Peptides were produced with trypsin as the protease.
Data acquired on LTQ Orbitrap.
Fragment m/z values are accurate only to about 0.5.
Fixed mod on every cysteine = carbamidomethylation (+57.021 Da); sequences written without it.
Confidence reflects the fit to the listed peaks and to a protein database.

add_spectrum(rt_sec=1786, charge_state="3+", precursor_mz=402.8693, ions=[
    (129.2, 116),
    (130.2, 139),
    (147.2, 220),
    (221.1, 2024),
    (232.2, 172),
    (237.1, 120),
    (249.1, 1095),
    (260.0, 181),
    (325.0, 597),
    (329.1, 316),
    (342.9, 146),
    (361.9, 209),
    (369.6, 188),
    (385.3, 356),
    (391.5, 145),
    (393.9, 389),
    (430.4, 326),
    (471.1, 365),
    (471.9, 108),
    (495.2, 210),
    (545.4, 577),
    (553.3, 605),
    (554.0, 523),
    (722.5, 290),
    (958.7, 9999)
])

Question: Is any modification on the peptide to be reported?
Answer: Modifications to report: none.

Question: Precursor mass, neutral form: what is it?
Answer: 1205.586 Da, where the mass equals 3 times (m/z − 1.00728).

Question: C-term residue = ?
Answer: K (lysine).

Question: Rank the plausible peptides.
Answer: TFVHQVCTSK
Match confidence: 0.99

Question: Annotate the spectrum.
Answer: 147.2 [y1], 221.1 [a2], 249.1 [b2], 361.9 [y6^2+], 430.4 [y7^2+], 495.2 [y4], 553.3 [y9^2+], 722.5 [y6], 958.7 [y8]